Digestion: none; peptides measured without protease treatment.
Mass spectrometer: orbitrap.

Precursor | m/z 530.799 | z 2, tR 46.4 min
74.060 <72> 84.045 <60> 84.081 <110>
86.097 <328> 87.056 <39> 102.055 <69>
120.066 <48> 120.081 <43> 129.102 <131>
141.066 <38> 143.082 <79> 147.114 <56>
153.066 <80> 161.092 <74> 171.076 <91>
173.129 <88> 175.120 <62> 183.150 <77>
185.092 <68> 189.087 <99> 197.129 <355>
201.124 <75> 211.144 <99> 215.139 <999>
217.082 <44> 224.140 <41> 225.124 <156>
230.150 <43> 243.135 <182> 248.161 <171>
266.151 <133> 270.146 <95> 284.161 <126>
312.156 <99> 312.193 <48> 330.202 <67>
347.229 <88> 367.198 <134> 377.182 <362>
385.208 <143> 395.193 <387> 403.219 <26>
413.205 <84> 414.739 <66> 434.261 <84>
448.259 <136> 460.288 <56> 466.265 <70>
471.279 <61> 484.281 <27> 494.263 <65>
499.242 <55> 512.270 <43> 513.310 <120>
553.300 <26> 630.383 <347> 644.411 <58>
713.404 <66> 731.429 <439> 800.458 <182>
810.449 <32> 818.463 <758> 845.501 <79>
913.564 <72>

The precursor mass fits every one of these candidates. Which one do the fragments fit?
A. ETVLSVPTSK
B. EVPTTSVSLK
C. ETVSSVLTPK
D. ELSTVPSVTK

Final answer: D, ELSTVPSVTK.

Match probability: 99%
Matched peaks:
y1+: 147.114
y2+: 248.161
y3+: 347.229
y4+: 434.261
y6+: 630.383
y7+: 731.429
y8+: 818.463
b2+: 243.135
y1-H2O+: 129.102
y2-H2O+: 230.150
y3-NH3+: 330.202
y8-H2O+: 800.458
b2-H2O+: 225.124
b3-H2O+: 312.156
b4-H2O+: 413.205
b5-H2O+: 512.270
a1+: 102.055
a2+: 215.139
internal ST-CO: 161.092
internal ST-H2O: 171.076
internal LS-CO: 173.129
internal PS: 185.092
internal ST: 189.087
internal VP: 197.129
internal LS: 201.124
internal VPS-H2O: 266.151
internal VPS: 284.161
internal STVP: 385.208
immonium T: 74.060
immonium E-H2O: 84.045
immonium K-NH3: 84.081
immonium L/I: 86.097